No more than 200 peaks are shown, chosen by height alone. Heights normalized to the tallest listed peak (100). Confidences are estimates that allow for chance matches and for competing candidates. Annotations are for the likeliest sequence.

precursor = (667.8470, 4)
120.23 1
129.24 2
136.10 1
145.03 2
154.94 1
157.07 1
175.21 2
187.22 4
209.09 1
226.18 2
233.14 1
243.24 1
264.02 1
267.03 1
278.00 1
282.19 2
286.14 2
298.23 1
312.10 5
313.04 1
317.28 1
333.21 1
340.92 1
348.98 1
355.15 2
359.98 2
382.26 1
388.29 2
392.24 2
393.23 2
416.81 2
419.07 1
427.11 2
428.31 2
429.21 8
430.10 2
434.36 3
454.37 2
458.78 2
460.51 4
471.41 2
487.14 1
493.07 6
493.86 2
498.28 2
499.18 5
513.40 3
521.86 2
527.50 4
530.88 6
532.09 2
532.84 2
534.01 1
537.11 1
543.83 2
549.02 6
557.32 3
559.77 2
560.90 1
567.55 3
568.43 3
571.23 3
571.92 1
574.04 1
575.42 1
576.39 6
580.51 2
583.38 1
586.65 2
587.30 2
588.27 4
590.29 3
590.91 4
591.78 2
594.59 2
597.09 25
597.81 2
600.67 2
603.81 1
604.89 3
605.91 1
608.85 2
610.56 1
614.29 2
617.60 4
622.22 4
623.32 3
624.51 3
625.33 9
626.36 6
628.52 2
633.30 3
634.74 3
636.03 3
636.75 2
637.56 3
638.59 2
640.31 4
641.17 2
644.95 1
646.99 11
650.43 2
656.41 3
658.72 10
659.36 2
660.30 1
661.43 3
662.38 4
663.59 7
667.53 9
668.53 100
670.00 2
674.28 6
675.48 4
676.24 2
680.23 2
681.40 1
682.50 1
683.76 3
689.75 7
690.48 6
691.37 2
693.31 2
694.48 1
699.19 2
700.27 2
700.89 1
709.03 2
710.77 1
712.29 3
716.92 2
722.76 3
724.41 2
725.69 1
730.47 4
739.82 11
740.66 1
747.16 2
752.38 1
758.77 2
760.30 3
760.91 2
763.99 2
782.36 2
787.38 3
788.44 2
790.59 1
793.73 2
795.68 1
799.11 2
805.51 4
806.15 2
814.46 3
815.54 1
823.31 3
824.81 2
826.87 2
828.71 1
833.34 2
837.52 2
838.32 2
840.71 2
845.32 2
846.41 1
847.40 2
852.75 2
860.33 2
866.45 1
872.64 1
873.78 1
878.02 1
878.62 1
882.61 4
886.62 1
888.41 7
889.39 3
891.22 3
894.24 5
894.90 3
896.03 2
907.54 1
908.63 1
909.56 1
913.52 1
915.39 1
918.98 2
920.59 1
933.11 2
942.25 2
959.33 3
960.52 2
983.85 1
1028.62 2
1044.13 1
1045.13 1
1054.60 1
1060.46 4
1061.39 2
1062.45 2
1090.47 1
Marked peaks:
y1 175.21
y2 312.10
b3 355.15
y3 427.11
b4 454.37
y4 587.30
parent-H2O++++ 663.59
y5 674.28
b14++ 739.82
y6 787.38
y7 888.41
y7 13C 889.39
b17++ 891.22
y16++ 894.24
y8 959.33
y8 13C 960.52
y9 1060.46
y9 13C 1061.39
Ranked matches: {"RVVVKDGQPTVAQVMTATLSC(cam)DHR": 0.99}
Modifications: carbamidomethylation on C21 | Error: +0.2 ppm | Observed mass: 2667.359 Da

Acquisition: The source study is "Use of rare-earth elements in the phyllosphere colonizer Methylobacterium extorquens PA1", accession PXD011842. The sample was sourced from Methylorubrum extorquens PA1. Conditions of this sample: strain: PA1; material: bacterial cells; setting: in planta (Arabidopsis thaliana phyllosphere). The digesting enzyme was trypsin. The fragmentation method was HCD, and the measurements were made on Orbitrap Fusion. Expect fragment mass errors of up to 0.5 m/z.